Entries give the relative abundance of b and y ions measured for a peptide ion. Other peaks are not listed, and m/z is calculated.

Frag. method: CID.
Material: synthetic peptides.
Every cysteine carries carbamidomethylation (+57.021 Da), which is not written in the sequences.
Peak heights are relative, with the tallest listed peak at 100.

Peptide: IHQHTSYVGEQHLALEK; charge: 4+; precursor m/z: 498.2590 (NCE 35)
147.113 7 y1
190.108 2 b3^2
195.123 2 y3^2
206.443 1 b5^3
235.454 9 b6^3
237.478 1 y6^3
251.150 67 b2
258.638 12 b4^2
276.155 7 y2
287.184 10 y5^2
309.161 25 b5^2
322.831 1 b8^3
323.178 1 y8^3
342.186 7 y9^3
352.677 12 b6^2
355.713 20 y6^2
375.208 6 y10^3
379.209 8 b3
389.239 14 y3
419.743 56 y7^2
427.539 13 b11^3
429.563 10 y11^3
434.209 52 b7^2
460.277 71 y4
473.225 49 b12^3
484.264 50 y8^2
492.256 91 y13^3
512.775 79 y9^2
516.268 24 b4
537.942 2 y14^3
562.309 73 y10^2
572.294 13 b15^3
573.361 59 y5
576.775 55 b10^2
580.629 27 y15^3
615.308 32 b16^3
617.315 10 b5
626.315 90 y16^3
640.805 19 b11^2
643.841 100 y11^2
687.357 58 y12^2
704.347 3 b6
710.420 23 y6
737.880 18 y13^2
765.876 22 b13^2
801.395 16 b14^2
806.410 2 y14^2
838.478 5 y7
857.937 10 b15^2
867.411 9 b7
966.479 2 b8
967.521 2 y8
1024.542 8 y9
1123.611 1 y10
1280.602 1 b11

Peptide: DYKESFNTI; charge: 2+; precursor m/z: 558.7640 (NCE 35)
233.150 33 y2
279.098 19 b2
312.137 1 b5^2
347.193 14 y3
385.671 3 b6^2
407.193 11 b3
493.217 100 b8^2
494.261 61 y4
501.251 22 y8^2
536.235 55 b4
581.293 11 y5
623.267 27 b5
710.336 21 y6
770.336 21 b6
838.430 52 y7
884.378 44 b7
985.426 29 b8
1001.494 1 y8

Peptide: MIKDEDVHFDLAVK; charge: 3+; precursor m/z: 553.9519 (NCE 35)
159.113 3 y3^2
187.117 2 b3^2
215.655 2 y4^2
245.132 7 b2
246.181 6 y2
273.168 2 y5^2
309.152 2 b5^2
317.218 2 y3
373.227 5 b3
415.232 31 y7^2
416.199 4 b7^2
430.302 13 y4
464.766 97 y8^2
484.729 14 b8^2
488.254 28 b4
522.280 12 y9^2
545.329 40 y5
586.801 16 y10^2
615.777 6 b10^2
617.296 10 b5
644.314 30 y11^2
672.319 6 b11^2
692.398 43 y6
707.837 10 b12^2
708.362 100 y12^2
732.323 67 b6
757.371 20 b13^2
764.904 23 y13^2
829.457 12 y7
831.392 10 b7
928.525 3 y8
968.451 1 b8
1043.552 1 y9
1115.519 1 b9
1172.595 1 y10
1287.622 1 y11
1414.667 1 b12

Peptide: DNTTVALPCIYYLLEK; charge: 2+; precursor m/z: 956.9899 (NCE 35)
276.155 1 y2
331.125 1 b3
389.239 2 y3
432.173 1 b4
502.324 2 y4
531.241 5 b5
551.286 1 y8^2
602.278 4 b6
656.354 1 y10^2
665.387 2 y5
691.873 1 y11^2
715.362 15 b7
741.407 1 y12^2
791.931 1 y13^2
812.415 1 b8
828.450 3 y6
842.455 1 y14^2
899.476 1 y15^2
941.534 1 y7
972.445 1 b9
1085.530 1 b10
1101.565 1 y8
1198.618 100 y9
1248.593 2 b11
1311.702 19 y10
1382.739 31 y11
1411.656 1 b12
1481.807 5 y12
1524.740 1 b13
1582.855 1 y13
1637.824 1 b14
1766.867 1 b15

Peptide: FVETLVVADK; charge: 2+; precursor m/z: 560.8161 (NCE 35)
247.144 26 b2
262.140 3 y2
266.160 1 y5^2
322.703 1 y6^2
333.177 8 y3
373.226 1 y7^2
376.187 7 b3
432.245 12 y4
437.748 1 y8^2
477.234 4 b4
487.282 1 y9^2
531.314 22 y5
590.318 8 b5
644.398 8 y6
689.387 7 b6
745.445 21 y7
788.455 5 b7
859.492 2 b8
874.488 100 y8
973.556 3 y9
974.519 2 b9

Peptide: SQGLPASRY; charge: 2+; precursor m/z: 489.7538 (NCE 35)
182.081 1 y1
216.098 13 b2
273.119 14 b3
297.156 1 y5^2
338.182 1 y2
353.698 1 y6^2
382.208 1 y7^2
386.203 44 b4
399.217 5 b8^2
425.214 1 y3
446.238 1 y8^2
483.256 1 b5
496.251 1 y4
554.293 1 b6
593.304 100 y5
641.325 1 b7
706.388 2 y6
763.410 25 y7
797.426 1 b8
891.468 1 y8

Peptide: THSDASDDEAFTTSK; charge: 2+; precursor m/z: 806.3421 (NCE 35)
234.145 2 y2
239.114 17 b2
326.146 7 b3
335.193 5 y3
392.198 1 y7^2
436.240 11 y4
441.173 6 b4
479.673 1 b9^2
507.225 1 y9^2
512.210 9 b5
515.191 1 b10^2
583.309 9 y5
586.259 1 y11^2
588.726 1 b11^2
599.242 5 b6
654.346 11 y6
687.289 1 y13^2
714.269 10 b7
755.818 23 y14^2
783.388 17 y7
829.296 10 b8
898.415 17 y8
958.338 7 b9
1013.442 14 y9
1029.376 9 b10
1100.474 32 y10
1171.511 20 y11
1176.444 11 b11
1277.492 4 b12
1286.538 29 y12
1373.570 100 y13
1378.539 2 b13
1465.571 1 b14

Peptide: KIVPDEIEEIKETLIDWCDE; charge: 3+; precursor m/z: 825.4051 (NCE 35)
242.186 1 b2
263.087 1 y2
277.171 1 b5^2
341.255 2 b3
398.234 1 b7^2
423.118 6 y3
438.307 1 b4
527.277 1 b9^2
553.334 1 b5
583.819 1 b10^2
609.197 4 y4
647.866 1 b11^2
654.792 1 y10^2
682.377 1 b6
711.334 1 y11^2
712.388 3 b12^2
724.224 31 y5
762.911 5 b13^2
795.461 2 b7
819.453 1 b14^2
837.308 4 y6
840.377 1 y13^2
875.995 100 b15^2
924.504 1 b8
933.509 16 b16^2
950.392 3 y7
961.440 1 y15^2
1018.954 6 y16^2
1026.549 19 b17^2
1051.440 1 y8
1053.546 2 b9
1067.480 2 y17^2
1106.564 10 b18^2
1117.015 1 y18^2
1164.077 7 b19^2
1166.630 4 b10
1173.557 1 y19^2
1180.483 1 y9
1294.725 1 b11
1308.578 1 y10
1421.662 1 y11
1423.768 1 b12
1524.816 1 b13
1550.704 1 y12

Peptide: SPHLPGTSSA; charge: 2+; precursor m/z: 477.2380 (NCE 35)
177.087 8 y2
185.092 1 b2
264.119 4 y3
266.648 1 b5^2
295.158 1 b6^2
322.151 2 b3
345.682 3 b7^2
365.167 1 y4
385.196 1 y8^2
389.198 3 b8^2
422.188 2 y5
432.714 100 b9^2
435.235 27 b4
519.241 33 y6
532.288 2 b5
589.309 3 b6
632.325 3 y7
690.357 12 b7
769.384 1 y8
777.389 19 b8
864.421 6 b9
866.437 1 y9